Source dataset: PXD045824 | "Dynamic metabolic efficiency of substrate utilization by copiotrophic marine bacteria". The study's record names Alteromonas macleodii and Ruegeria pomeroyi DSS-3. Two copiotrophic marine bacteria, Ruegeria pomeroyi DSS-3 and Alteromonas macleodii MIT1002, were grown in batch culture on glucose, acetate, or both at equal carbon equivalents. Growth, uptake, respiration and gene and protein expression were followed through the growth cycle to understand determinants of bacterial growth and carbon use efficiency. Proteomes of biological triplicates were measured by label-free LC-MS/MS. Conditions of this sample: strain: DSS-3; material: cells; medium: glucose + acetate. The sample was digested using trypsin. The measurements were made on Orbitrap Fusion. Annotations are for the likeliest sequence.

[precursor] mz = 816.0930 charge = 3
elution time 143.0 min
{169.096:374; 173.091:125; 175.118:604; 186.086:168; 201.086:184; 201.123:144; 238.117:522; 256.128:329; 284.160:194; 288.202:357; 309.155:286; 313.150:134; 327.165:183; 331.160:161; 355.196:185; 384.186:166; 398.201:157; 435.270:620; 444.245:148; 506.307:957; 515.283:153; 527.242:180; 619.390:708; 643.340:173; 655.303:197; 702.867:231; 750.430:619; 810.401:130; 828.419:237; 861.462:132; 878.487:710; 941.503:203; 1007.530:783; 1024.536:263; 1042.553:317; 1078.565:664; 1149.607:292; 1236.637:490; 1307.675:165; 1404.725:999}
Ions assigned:
  169.096 int. PA
  173.091 int. TA
  175.118 y1
  186.086 int. QG
  201.086 int. AE
  201.123 b2
  238.117 int. PAS-H2O
  256.128 int. PAS
  284.160 b3-H2O
  288.202 y2
  327.165 int. PASA
  331.160 int. STAA
  355.196 b4-H2O
  398.201 int. PASAA
  435.270 y3
  444.245 b5
  506.307 y4
  515.283 b6
  527.242 int. PASAAE
  619.390 y5
  643.340 b7
  702.867 y13(2+)
  750.430 y6
  810.401 b9-H2O
  828.419 b9
  861.462 y7-NH3
  878.487 y7
  941.503 b10
  1007.530 y8
  1024.536 b11-H2O
  1042.553 b11
  1078.565 y9
  1149.607 y10
  1236.637 y11
  1307.675 y12
  1404.725 y13
Top hit: LSTAAAQGQLTPASAAEQMLAFLR - 0.99
Modified residues: none
Molecular formula: C106H176N30O34S
Monoisotopic mass: 2445.2686 Da
Precursor mass error: -4.7 ppm
Bonds covered: 19 of 23
From protein: LAO/AO transport system ATPase (SPO0973, Q5LUT0)
Protein positions: 300-323
Taxon: Ruegeria pomeroyi
Residues whose order the peaks leave open: L1-S2, T3-A5, G8-Q9